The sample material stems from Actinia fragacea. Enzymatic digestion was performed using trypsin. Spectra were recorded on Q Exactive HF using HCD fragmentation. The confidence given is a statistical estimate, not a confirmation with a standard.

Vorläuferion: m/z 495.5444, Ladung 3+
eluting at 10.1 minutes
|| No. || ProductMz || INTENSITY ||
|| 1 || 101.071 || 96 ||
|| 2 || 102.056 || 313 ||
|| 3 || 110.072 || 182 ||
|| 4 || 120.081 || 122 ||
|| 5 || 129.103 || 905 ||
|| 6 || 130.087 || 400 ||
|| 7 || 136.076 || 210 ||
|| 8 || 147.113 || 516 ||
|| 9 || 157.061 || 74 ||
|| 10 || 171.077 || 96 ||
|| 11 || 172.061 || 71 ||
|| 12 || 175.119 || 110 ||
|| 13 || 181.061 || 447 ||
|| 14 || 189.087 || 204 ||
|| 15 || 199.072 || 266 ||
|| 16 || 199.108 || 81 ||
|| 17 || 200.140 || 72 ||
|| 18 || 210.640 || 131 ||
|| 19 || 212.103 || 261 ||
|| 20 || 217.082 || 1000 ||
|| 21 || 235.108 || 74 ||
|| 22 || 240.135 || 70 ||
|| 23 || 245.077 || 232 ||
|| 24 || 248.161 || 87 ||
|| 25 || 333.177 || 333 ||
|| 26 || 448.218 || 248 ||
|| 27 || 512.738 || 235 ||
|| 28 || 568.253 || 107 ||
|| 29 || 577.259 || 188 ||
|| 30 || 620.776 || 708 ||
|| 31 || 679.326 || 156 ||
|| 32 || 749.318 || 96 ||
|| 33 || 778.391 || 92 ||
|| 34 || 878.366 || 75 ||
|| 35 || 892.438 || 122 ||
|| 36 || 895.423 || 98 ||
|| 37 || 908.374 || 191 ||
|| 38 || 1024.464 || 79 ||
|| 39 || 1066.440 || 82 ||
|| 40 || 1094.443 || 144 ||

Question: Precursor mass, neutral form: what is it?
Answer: 1483.611 Da; that is (m/z − 1.00728) times 3.

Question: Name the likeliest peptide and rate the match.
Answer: DESEEYRQDGEK (high, 99%)

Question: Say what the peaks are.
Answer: 101.071 is Imm-Q | 102.056 is Imm-E | 129.103 is y(1)-H2O+ | 130.087 is y(1)-NH3+ | 136.076 is Imm-Y | 147.113 is y(1)+ | 217.082 is a(2)+ | 245.077 is b(2)+ | 333.177 is y(3)+ | 448.218 is y(7)++ | 512.738 is y(8)++ | 568.253 is y(9)-H2O++ | 577.259 is y(9)++ | 620.776 is y(10)++ | 895.423 is y(7)+ | 1024.464 is y(8)+

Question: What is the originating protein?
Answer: Uncharacterized protein LOC116297969 isoform X1 (LOC116297969, A0A6P8IAD0, Actinia tenebrosa), residues 92 to 103.

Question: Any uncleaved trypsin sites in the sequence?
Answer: Uncut after R7; total 1.

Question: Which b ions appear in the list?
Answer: b2.